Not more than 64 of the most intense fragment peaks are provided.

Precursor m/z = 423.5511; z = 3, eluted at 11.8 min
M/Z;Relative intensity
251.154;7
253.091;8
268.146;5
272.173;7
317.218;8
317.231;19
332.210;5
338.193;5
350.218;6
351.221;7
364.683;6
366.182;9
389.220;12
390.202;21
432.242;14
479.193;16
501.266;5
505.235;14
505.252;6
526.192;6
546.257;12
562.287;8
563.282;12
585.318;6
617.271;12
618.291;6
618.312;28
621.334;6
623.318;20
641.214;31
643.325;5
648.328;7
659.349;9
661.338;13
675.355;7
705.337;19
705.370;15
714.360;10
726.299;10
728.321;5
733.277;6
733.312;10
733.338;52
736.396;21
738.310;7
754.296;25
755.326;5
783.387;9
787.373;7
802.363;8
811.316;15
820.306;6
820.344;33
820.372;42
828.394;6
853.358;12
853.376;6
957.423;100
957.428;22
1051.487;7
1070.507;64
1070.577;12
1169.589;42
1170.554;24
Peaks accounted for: {"317.218": "y3", "350.218": "VIH internal", "432.242": "y4", "621.334": "b6", "648.328": "y6", "705.337": "y7", "802.363": "y8-H2O", "820.372": "y8", "957.428": "y9", "1070.507": "y10", "1169.589": "y11"}
Interpretation: VVIHDGTDDLGK
Certainty: high
Could also be: n/a
Modifications: none
Formula: C54H89N15O20
Precursor error: -7.4 ppm
Share of listed intensity explained: 24%
Residues whose order the peaks leave open: T7-D8, L10-K12

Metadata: The proteins underwent trypsin digestion. Run on autoflex, fragmented with CID.